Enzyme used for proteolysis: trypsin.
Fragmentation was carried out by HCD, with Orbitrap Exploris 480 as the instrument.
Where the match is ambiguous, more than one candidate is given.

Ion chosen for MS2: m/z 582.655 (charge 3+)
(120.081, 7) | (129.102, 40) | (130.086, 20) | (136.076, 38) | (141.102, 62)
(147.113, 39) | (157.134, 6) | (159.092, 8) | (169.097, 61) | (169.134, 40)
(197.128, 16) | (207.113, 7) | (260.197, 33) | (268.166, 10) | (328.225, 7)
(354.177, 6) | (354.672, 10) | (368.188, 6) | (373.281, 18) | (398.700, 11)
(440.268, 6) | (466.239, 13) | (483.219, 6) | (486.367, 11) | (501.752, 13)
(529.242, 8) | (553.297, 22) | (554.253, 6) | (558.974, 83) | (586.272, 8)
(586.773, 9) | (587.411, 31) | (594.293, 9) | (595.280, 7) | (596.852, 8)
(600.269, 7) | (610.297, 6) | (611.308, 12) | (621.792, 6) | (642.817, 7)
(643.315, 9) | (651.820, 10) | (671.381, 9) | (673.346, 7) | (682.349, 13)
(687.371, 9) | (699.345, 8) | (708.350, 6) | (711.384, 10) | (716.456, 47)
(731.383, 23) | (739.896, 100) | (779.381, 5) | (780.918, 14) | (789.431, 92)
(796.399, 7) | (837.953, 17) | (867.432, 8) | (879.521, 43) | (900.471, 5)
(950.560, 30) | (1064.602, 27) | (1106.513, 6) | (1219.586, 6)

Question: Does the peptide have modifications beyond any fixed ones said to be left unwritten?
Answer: No.

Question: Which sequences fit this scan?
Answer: APVGNDKNAYETLLIK
Assignment confidence: high, 99%

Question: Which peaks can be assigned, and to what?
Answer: 739.90 -> y13^2+ | 789.43 -> y14^2+ | 558.97 -> y15^3+ | 141.10 -> a2 | 169.10 -> b2 | 716.46 -> y6 | 879.52 -> y7 | 169.13 -> int. PV-CO | 129.10 -> y1-H2O | 147.11 -> y1 | 136.08 -> immonium Y | 260.20 -> y2 | 587.41 -> y5 | 950.56 -> y8 | 1064.60 -> y9 | 731.38 -> y13-NH3^2+ | 130.09 -> y1-NH3 | 373.28 -> y3 | 837.95 -> y15^2+ | 197.13 -> int. PV | 780.92 -> y14-NH3^2+ | 682.35 -> b7 | 486.37 -> y4 | 398.70 -> b8^2+ | 268.17 -> b3 | 711.38 -> y12^2+ | 867.43 -> b9 | 596.85 -> y10^2+ | 328.23 -> int. TLL | 796.40 -> b8 | 554.25 -> b6 | 483.22 -> int. PVGND | 621.79 -> b12-H2O^2+ | 440.27 -> y7^2+